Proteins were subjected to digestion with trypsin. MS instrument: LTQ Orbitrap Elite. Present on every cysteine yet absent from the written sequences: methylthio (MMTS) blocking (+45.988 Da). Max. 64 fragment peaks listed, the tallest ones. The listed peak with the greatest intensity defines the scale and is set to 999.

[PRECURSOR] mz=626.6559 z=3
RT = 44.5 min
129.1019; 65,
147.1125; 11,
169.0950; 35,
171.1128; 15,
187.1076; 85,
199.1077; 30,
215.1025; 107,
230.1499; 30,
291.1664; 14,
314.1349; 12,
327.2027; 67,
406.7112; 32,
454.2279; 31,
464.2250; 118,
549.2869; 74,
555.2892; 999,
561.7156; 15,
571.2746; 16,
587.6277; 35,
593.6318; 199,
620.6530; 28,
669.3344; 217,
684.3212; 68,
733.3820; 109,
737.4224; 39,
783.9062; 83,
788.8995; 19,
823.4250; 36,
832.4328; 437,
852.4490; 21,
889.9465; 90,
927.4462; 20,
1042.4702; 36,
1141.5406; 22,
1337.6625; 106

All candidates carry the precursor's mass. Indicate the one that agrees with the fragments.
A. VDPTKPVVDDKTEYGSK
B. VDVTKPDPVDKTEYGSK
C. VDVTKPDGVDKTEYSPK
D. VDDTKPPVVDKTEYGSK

Choice A (VDPTKPVVDDKTEYGSK).

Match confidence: 99%
Identified fragments: y1 at 147.1125; y3 at 291.1664; y4 at 454.2279; y6 at 684.3212; y7(2+) at 406.7112; y8 at 927.4462; y8(2+) at 464.2250; y9 at 1042.4702; y10 at 1141.5406; y10(2+) at 571.2746; y12 at 1337.6625; y12(2+) at 669.3344; y13(2+) at 733.3820; y14(2+) at 783.9062; y15(2+) at 832.4328; y15(3+) at 555.2892; y16(2+) at 889.9465; y16(3+) at 593.6318; b2 at 215.1025; b7 at 737.4224; y1-H2O at 129.1019; y15-H2O(2+) at 823.4250; a2 at 187.1076; p-H2O(3+) at 620.6530; PT-CO internal at 171.1128; PT internal at 199.1077; TK internal at 230.1499; DPT internal at 314.1349; PTK internal at 327.2027